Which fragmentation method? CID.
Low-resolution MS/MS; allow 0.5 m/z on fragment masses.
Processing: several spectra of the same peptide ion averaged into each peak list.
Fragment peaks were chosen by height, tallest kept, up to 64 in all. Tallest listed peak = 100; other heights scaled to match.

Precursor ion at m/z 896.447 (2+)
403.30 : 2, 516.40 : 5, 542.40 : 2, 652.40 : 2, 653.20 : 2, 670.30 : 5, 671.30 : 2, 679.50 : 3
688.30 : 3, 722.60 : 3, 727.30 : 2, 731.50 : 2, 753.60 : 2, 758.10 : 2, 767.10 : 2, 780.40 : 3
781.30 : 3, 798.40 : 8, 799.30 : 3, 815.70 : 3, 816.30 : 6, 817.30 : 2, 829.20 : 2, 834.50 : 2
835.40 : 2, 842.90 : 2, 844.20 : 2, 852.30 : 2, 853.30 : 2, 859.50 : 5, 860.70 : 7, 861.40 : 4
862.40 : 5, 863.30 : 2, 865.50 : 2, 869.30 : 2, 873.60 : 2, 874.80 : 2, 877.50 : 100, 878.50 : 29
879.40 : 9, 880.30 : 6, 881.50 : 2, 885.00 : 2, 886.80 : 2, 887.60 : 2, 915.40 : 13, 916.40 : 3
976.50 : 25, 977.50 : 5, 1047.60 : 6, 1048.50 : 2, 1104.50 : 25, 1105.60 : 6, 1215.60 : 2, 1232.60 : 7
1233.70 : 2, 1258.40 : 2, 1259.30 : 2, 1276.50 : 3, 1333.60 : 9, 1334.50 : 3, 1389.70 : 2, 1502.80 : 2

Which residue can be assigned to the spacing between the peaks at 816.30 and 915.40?
A residue mass of 99.07, that of valine (V), matches the observed gap of 99.10.

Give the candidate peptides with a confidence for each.
GSDAQTQGAVPTYLLDR
Assignment confidence: almost certain

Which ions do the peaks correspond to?
403.30 y3, 516.40 y4, 670.30 b7-H2O, 679.50 y5, 688.30 b7, 727.30 b8-H2O, 780.40 y6, 798.40 b9-H2O, 816.30 b9, 817.30 b9 iso1, 877.50 y7, 878.50 y7 iso1, 887.60 parent-H2O 2+, 915.40 b10, 916.40 b10 iso1, 976.50 y8, 977.50 y8 iso1, 1047.60 y9, 1048.50 y9 iso1, 1104.50 y10, 1105.60 y10 iso1, 1215.60 y11-NH3, 1232.60 y11, 1233.70 y11 iso1, 1276.50 b13, 1333.60 y12, 1334.50 y12 iso1, 1389.70 b14, 1502.80 b15

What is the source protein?
Ribosome biogenesis protein nsa2 (nsa2, Q9UU79), residues 77 to 93.